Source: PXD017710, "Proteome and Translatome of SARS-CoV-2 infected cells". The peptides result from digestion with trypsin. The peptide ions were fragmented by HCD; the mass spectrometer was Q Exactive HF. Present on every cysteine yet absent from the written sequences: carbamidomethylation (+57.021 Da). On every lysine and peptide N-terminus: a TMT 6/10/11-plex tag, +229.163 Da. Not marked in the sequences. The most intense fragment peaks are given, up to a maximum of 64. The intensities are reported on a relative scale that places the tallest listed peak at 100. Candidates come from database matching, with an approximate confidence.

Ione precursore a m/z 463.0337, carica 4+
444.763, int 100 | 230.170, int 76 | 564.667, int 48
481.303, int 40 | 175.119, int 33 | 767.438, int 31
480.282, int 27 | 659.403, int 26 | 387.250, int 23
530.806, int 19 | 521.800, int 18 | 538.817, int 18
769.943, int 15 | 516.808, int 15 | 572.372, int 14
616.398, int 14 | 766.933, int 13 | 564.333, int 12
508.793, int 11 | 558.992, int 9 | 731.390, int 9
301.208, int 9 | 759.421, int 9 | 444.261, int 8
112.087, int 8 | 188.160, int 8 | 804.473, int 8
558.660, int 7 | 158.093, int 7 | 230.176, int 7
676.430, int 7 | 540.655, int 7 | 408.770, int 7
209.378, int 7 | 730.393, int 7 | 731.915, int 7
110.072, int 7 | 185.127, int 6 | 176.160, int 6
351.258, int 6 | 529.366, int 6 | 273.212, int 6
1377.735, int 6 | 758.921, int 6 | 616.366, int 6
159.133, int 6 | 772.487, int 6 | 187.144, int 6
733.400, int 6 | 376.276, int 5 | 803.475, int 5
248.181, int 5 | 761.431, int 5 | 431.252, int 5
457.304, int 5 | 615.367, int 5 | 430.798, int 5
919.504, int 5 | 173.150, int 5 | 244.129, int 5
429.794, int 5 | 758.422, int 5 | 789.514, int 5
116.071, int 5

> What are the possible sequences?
{"AKDDATLSGKR": "99%"}

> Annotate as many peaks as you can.
112.09 -> immonium R-NH3, 158.09 -> y(1)-NH3, 175.12 -> y(1), 230.17 -> intact tag, 273.21 -> a(1), 301.21 -> b(1), 387.25 -> b(3)(2+), 444.76 -> b(4)(2+), 480.28 -> b(5)(2+), 481.30 -> y(7)(2+), 521.80 -> b(6)-H2O(2+), 530.81 -> b(6)(2+), 538.82 -> y(8)(2+), 572.37 -> y(3)-NH3, 659.40 -> y(4)-NH3, 676.43 -> y(4), 772.49 -> y(5)-NH3, 789.51 -> y(5)

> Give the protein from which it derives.
28 kDa heat- and acid-stable phosphoprotein (PDAP1, Q13442), residues 163 to 173.

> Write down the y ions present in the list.
y1, y4, y5, y7 and y8.

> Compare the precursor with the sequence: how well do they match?
Theoretical m/z = 463.0332, thus error = +1.1 ppm.